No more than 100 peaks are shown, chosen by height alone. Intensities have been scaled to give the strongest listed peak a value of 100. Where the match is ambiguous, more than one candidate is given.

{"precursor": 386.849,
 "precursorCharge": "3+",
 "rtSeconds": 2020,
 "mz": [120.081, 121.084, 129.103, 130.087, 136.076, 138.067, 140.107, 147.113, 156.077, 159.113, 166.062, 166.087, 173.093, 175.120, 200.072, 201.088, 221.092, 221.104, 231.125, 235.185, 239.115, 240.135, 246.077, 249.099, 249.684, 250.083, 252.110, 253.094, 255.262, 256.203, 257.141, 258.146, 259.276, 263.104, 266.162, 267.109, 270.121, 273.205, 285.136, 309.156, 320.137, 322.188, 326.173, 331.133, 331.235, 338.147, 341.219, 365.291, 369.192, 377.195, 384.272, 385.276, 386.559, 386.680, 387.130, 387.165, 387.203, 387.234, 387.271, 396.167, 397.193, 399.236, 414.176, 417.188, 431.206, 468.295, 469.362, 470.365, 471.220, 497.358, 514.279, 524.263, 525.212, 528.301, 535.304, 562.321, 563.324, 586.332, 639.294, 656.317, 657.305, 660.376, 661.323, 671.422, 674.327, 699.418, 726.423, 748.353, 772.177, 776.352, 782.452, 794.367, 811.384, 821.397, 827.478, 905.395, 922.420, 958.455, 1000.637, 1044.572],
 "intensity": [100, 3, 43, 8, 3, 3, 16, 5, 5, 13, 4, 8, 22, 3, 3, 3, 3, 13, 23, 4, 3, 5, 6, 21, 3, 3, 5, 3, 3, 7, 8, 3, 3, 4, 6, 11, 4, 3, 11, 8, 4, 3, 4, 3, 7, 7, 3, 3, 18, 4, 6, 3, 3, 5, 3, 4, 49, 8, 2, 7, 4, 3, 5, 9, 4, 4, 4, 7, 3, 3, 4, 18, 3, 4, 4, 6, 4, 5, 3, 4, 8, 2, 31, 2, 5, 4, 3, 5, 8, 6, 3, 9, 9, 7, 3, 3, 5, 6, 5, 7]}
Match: AEHFEKHNF - almost certain, 99%
Mods: none | Calculated mass: 1157.5254 Da | Intensity explained: 27% | Backbone bonds with an ion: 5 of 8 | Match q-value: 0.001 | From protein: Exocyst complex component 2 (EXOC2, Q96KP1) | Position in protein: 730-738
Peak labels:
120.081 → F immonium
121.084 → F immonium iso1
166.087 → y1
173.093 → a2
201.088 → b2
263.104 → y2-NH3
320.137 → b3-H2O
338.147 → b3
396.167 → int(EHF-H2O)
414.176 → int(EHF)
417.188 → y3
431.206 → b7-H2O++
471.220 → y7-NH3++
656.317 → y5-H2O
657.305 → y5-NH3
674.327 → y5
821.397 → y6
958.455 → y7

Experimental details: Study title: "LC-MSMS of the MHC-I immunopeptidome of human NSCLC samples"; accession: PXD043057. Origin (species): Homo sapiens. Sample details: material: lung tumor tissue; clinical group: non-small cell lung carcinoma; extract: MHC class I immunoprecipitation (W6/32), eluted peptides. Peptides analyzed as is, no protease digest. Measurements were performed with orbitrap as the instrument.